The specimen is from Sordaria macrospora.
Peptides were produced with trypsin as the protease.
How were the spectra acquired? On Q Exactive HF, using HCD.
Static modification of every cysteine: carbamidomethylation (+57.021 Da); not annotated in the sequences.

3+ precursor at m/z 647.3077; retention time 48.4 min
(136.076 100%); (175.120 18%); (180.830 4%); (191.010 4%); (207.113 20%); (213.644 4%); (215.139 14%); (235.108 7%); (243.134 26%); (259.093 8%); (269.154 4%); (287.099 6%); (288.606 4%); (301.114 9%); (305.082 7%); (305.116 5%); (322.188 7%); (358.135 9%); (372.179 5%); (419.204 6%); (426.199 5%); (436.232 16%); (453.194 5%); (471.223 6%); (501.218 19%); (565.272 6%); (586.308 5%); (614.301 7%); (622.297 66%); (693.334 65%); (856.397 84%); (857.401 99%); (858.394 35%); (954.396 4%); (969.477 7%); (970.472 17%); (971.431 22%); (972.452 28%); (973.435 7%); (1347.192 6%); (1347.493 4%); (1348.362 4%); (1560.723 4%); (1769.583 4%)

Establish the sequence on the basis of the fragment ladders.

The precursor m/z of 647.3077 at charge 3+ translates to a neutral mass of 1938.901 Da.

y series, reading in from the C-terminus, initial value water plus a proton (19.018):
y1 175.120: +156.102 = R
y2 322.188: +147.068 = F
y3 436.232: +114.044 = N
y4 565.272: +129.040 = E
y5 622.297: +57.025 = G
y6 693.334: +71.037 = A
y7 856.397: +163.063 = Y
y8 969.477: +113.080 = L/I
The gap from the last y ion to the whole peptide (MH+) is 970.43, which corresponds to a gap (residues unknown)

b-ion series, N-terminus onward, starting at 1.007 (a proton):
b2 243.134: +242.127 = tentatively E + L/I, or K + N, order unknown
b3 372.179: +129.045 = E
b4 501.218: +129.039 = E
b5 614.301: +113.083 = L/I
b ion 971.431: +357.130 = a gap (residues unknown)

These steps get as far as [gap 242.127]EEL[gap 357.130]LYAGENFR, leaving the gaps open. Mass does not tell L from I, so L stands for either.

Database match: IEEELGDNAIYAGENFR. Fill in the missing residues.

IE accounts for the 242.127 gap (calc. 242.127).
GDNA accounts for the 357.130 gap (calc. 357.128).
Peptide mass: 1938.896 Da (calculated).

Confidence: almost certain, 99%
Fragment ions:
y1 175.120
y2 322.188
y3 436.232
y4 565.272
y5 622.297
y6 693.334
y7 856.397
y8 969.477
b2 243.134
b3 372.179
b4 501.218
b5 614.301
b9 971.431
y3-17 419.204
b9-17 954.396
a2 215.139
a5 586.308
internal YA-28 207.113
internal YA 235.108
internal EE 259.093
internal GDN 287.099
internal DNA 301.114
internal GDNA 358.135
Imm-Y 136.076